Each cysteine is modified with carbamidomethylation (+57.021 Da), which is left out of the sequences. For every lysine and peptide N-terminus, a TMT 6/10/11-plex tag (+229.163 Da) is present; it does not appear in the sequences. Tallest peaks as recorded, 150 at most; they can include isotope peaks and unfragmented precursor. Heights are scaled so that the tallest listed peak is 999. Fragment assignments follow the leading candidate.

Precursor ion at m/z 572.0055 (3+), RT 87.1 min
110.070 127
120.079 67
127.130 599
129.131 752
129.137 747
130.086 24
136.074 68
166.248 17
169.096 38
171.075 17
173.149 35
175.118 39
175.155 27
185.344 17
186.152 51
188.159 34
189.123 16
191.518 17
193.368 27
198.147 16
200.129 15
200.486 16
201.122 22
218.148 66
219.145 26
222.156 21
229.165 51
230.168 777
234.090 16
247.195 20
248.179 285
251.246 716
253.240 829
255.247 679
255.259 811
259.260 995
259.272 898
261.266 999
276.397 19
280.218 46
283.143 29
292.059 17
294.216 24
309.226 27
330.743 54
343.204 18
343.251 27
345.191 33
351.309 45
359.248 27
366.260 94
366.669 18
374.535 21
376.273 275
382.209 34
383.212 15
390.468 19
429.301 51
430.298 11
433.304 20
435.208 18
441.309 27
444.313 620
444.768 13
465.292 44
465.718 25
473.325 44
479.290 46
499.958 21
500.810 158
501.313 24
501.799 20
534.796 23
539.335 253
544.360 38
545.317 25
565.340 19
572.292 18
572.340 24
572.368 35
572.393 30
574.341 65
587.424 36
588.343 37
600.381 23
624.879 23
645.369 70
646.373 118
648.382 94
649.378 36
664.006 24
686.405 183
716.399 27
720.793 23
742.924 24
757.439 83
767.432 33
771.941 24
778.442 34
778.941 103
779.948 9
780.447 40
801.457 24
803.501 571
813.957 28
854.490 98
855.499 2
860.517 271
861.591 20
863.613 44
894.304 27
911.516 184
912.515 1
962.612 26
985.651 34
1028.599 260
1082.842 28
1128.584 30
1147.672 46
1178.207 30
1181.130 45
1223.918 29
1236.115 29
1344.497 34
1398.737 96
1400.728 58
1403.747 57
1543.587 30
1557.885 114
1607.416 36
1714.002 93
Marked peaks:
mz,ion
376.27,y1 +K
539.34,y2 +Y
686.41,y3 +F
757.44,y4 +A
854.49,y5 +P
911.52,y6 +G
587.42,b1 +K
294.22,b1^2
803.50,b3 +TD
860.52,b4 +G
479.29,b5^2 +P
1028.60,b6 +A
588.34,b7^2 +F
359.25,y1-NH3
1714.00,parent
120.08,imm(F)
136.07,imm(Y)
230.17,intact tag
127.13,tag reporter
129.13,tag reporter
129.14,tag reporter
855.50,y5+i
912.52,y6+i
Candidate: KTDGPAFYK [near certain]
Modified residues: only the fixed ones
Chemical formula: C72[13C]12H131N14[15N]3O20
Monoisotopic mass: 1713.0070 Da
Precursor error: -7.2 ppm
Intensity explained: 34%
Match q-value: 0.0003
Species: Mytilus galloprovincialis

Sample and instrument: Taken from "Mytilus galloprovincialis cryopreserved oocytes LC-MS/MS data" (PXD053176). Taxonomy: Mytilus galloprovincialis. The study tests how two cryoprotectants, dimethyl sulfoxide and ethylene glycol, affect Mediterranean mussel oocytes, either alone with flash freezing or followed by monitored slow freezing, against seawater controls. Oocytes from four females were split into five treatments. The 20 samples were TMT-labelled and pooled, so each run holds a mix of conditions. Conditions of this sample: material: oocytes; multiplexed conditions: seawater control, DMSO 1.5 M, ethylene glycol 1.5 M, each cryoprotectant with flash freezing or monitored slow freezing; fraction: 7. Protein cleavage by trypsin. For these measurements the instrument was LTQ Orbitrap Elite.